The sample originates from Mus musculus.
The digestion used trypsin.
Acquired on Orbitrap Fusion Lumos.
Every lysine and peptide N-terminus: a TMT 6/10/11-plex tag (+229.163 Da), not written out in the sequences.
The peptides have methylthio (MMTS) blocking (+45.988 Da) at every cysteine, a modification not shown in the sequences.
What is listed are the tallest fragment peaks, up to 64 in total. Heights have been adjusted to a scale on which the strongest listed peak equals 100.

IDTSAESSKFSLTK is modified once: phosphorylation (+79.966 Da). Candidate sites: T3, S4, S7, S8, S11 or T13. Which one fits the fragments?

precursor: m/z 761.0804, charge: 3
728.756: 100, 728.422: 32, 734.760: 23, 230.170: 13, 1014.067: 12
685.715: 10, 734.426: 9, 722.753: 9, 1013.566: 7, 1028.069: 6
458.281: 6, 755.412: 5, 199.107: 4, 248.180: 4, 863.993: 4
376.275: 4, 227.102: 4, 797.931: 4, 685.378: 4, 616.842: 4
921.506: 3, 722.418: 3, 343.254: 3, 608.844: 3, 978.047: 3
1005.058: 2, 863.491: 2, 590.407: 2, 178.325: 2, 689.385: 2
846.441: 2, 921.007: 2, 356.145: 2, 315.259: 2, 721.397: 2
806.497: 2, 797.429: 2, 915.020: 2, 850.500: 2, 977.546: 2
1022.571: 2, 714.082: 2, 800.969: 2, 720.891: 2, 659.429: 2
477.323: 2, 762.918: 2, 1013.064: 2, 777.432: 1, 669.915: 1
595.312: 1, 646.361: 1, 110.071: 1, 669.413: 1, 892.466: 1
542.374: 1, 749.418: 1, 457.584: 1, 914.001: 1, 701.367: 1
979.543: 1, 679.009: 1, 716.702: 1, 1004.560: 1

The site that agrees with y2 at 477.323 and y3 at 590.407 is S11 and not T13. b9^2 at 689.385 and b10^2 at 762.918 can be explained by S11 but not by S8. What is seen for b9^2 at 689.385 and b10^2 at 762.918 fits S11 and does not fit S7. The answer is S11, corresponding to IDTSAESSKFS[+79.9663]LTK.

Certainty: 0.99
Fragment matches: tag ion (230.17) | a1 (315.26) | b1 (343.25) | y1 (376.28) | b2 (458.28) | y2 (477.32) | y3 (590.41) | b4 (646.36) | y4-H3PO4 (659.43) | y8-H3PO4^2 (669.41) | y8-H3PO4^2 iso1 (669.92) | b9^2 (689.39) | parent-H3PO4^3 (728.42) | parent-NH3^3 (755.41) | b10^2 (762.92) | b11-H3PO4^2 (797.43) | y5-H3PO4 (806.50) | b6 (846.44) | y12-H3PO4^2 (863.49) | y12-H3PO4^2 iso1 (863.99) | y13-H3PO4^2 (921.01) | y13-H3PO4^2 iso1 (921.51)